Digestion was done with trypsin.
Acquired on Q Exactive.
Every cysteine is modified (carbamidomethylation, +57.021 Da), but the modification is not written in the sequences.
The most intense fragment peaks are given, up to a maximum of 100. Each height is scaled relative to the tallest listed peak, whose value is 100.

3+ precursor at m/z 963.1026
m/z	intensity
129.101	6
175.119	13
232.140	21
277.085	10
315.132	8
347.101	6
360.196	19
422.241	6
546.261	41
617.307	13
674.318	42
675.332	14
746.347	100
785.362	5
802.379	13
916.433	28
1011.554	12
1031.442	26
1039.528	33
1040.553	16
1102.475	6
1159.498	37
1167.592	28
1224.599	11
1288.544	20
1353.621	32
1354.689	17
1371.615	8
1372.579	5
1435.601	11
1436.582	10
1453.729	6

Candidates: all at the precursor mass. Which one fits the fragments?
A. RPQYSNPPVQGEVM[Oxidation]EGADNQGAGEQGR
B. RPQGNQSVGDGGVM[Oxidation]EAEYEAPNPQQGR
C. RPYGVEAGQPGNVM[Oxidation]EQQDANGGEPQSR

Answer: A
b and y ions matched to peaks: 17 for A, 3 for B and 1 for C.

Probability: 99%
Peak labels: y1 (175.119), y2 (232.140), internal M[Oxidation]E (277.085), y3 (360.196), internal PPVQ (422.241), y5 (546.261), y6 (617.307), y7 (674.318), b6 (746.347), y8-NH3 (785.362), y8 (802.379), y9 (916.433), y10 (1031.442), b9 (1039.528), y11 (1102.475), y12 (1159.498), b10 (1167.592), b11 (1224.599), y13 (1288.544), y14 (1435.601)